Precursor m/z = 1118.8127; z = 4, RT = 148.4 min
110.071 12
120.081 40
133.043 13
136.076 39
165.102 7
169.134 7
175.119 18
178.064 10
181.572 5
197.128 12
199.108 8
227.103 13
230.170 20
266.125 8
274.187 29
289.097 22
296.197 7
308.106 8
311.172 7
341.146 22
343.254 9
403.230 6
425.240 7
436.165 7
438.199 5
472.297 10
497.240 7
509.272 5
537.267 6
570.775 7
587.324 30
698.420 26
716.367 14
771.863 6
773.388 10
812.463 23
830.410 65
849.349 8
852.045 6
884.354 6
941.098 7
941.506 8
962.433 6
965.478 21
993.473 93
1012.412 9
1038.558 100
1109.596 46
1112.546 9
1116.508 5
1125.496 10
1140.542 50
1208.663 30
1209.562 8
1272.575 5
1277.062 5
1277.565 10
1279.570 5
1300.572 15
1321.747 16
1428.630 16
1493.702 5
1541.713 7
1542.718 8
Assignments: 175.119 is y1 +R | 274.187 is y2 +V | 403.230 is y3 +E | 698.420 is y6 +PVV | 812.463 is y7 +N | 941.506 is y8 +E | 1038.558 is y9 +P | 1109.596 is y10 +A | 1208.663 is y11 +V | 1321.747 is y12 +L | 343.254 is b1 +(+229.16)-L | 472.297 is b2 +E | 587.324 is b3 +D | 716.367 is b4 +E | 773.388 is b5 +G | 830.410 is b6 +G | 993.473 is b7 +Y | 1140.542 is b8 +F | 1300.572 is b9 +C(+57.02) | 1428.630 is b10 +Q | 1541.713 is b11 +L | 1277.062 is b19++ | 965.478 is a7 | 1112.546 is a8 | 1272.575 is a9 | 169.134 is int(PV-CO) | 197.128 is int(PV) | 199.108 is int(PE-CO) | 227.103 is int(PE) | 266.125 is int(HQ) | 289.097 is int(C(+57.02)Q) | 296.197 is int(PVV) | 308.106 is int(FC(+57.02)) | 311.172 is int(NPV) | 341.146 is int(PEN) | 425.240 is int(PVVE) | 436.165 is int(FC(+57.02)Q) | 438.199 is int(PENP) | 537.267 is int(PENPV) | 110.071 is H immonium | 120.081 is F immonium | 133.043 is C(cam) immonium | 136.076 is Y immonium | 230.170 is tag ion | 1277.565 is b19++ isotope | 1542.718 is b11 isotope
Suggested sequence: (+229.16)-LEDEGGYFC(+57.02)QLYTEDTHHQIATLTVLVAPENPVVEVR, 0.99
Matched intensity: 88%

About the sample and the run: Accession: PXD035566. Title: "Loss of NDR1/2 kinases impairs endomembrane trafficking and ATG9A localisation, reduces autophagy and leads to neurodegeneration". The sample analysed here came from Mus musculus. For digestion, trypsin was used. MS/MS on Orbitrap Eclipse, fragmentation by HCD.